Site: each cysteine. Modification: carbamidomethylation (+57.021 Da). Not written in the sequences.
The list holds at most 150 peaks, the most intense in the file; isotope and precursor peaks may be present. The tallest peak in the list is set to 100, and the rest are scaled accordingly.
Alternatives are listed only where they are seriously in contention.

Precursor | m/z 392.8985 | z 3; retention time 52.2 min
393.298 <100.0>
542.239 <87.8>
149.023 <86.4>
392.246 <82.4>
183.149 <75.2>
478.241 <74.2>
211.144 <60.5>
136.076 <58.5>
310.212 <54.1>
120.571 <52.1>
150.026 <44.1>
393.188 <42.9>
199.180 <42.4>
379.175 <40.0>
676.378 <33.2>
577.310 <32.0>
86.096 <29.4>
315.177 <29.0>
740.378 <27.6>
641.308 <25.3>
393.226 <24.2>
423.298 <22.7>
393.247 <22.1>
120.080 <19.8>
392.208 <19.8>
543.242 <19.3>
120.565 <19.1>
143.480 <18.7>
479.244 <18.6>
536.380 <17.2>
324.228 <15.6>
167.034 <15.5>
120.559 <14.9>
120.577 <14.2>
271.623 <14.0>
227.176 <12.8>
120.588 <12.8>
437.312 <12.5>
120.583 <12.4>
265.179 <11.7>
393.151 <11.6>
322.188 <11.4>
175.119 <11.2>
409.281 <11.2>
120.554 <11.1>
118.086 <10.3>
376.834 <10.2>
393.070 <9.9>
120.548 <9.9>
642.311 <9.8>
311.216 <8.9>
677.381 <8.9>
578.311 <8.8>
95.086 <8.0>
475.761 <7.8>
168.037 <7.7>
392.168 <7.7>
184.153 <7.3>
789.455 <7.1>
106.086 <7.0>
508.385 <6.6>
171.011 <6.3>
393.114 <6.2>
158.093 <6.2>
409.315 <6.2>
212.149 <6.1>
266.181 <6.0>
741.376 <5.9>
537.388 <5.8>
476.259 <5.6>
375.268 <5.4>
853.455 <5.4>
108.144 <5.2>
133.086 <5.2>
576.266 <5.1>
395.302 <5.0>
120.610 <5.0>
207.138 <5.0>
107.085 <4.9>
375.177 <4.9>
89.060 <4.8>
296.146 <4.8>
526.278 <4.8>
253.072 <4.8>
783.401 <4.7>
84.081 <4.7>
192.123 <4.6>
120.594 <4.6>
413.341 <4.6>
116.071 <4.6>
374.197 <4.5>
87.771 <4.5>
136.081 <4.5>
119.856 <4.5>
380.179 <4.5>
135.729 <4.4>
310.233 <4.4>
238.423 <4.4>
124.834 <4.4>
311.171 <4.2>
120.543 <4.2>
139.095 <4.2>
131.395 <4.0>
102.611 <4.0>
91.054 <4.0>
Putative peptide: LLPIVVYGM[+15.9949]R (99%)
Modifications: oxidation on M9
Molecular formula: C55H93N13O13S
Calculated mass: 1175.6737 Da
Source protein: Condensin complex subunit 1 (dpy-28, Q9U2M1)
Protein's organism: Caenorhabditis elegans
Ion assignments: 175.119: y_1 +R, 379.175: y_3 +GM[+15.9949], 542.239: y_4 +Y, 271.623: y_4 2+, 641.308: y_5 +V, 740.378: y_6 +V, 853.455: y_7 +I, 475.761: y_8 2+ +P, 227.176: b_2 +LL, 324.228: b_3 +P, 437.312: b_4 +I, 536.380: b_5 +V, 158.093: y_1-NH3, 315.177: y_3-CH4SO, 478.241: y_4-CH4SO, 577.310: y_5-CH4SO, 676.378: y_6-CH4SO, 199.180: a_2, 409.315: a_4, 508.385: a_5, 310.212: internal PIV, 409.281: internal PIVV, 423.298: internal LPIV, 86.096: L/I immonium, 136.076: Y immonium, 311.216: internal PIV M+1, 380.179: y_3 M+1, 476.259: y_8 2+ M+1, 479.244: y_4-CH4SO M+1, 537.388: b_5 M+1, 543.242: y_4 M+1, 578.311: y_5-CH4SO M+1, 642.311: y_5 M+1, 677.381: y_6-CH4SO M+1, 741.376: y_6 M+1

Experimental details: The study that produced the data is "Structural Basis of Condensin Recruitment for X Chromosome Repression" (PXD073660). The sample under study is from Caenorhabditis elegans. The study asks how the C. elegans dosage compensation condensin IDC is recruited to the X chromosomes and identifies SDC-3 as an adaptor binding the DPY-27 elbow. Purified recombinant condensin IDC subcomplexes and SDC-3 fragments were cross-linked with BS3 and analysed by cross-linking mass spectrometry to support cryo-EM structural modelling. Sample conditions: treatment: BS3 cross-linking; dose: 0.5 mM BS3; extract: in-gel trypsin digest of cross-linked bands. Peptides were produced with trypsin as the protease. The mass spectrometer used for acquisition was Orbitrap Ascend.